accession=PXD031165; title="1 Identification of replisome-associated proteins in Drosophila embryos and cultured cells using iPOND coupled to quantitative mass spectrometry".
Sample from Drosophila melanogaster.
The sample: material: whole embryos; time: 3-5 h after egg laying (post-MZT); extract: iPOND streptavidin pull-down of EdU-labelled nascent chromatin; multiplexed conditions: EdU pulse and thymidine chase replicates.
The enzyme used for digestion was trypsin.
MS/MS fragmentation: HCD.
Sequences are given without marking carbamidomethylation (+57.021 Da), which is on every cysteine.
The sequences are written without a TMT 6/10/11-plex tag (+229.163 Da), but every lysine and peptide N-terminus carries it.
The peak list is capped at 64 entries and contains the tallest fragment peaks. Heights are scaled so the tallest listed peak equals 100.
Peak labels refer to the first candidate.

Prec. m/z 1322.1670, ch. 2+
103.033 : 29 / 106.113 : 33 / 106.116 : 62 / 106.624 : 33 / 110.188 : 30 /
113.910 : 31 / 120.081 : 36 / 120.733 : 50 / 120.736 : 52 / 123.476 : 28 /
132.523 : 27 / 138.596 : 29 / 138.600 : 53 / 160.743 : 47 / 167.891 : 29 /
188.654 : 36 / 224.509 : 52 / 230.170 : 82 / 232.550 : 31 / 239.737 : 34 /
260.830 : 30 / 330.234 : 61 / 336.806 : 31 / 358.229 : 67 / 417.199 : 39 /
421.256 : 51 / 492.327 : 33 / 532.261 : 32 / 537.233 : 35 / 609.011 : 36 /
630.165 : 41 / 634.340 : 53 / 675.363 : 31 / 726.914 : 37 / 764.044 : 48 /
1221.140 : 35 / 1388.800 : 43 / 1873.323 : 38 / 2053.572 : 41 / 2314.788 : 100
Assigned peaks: 230.170 is cleaved tag, 358.229 is b1, 330.234 is a1, 634.340 is b3, 421.256 is y3, 120.081 is immonium F
Putative IDs: {"QFELSNEAVAAAFSGNLEDFVR": "possible, 60%"}
Neutral mass: 2642.319 Da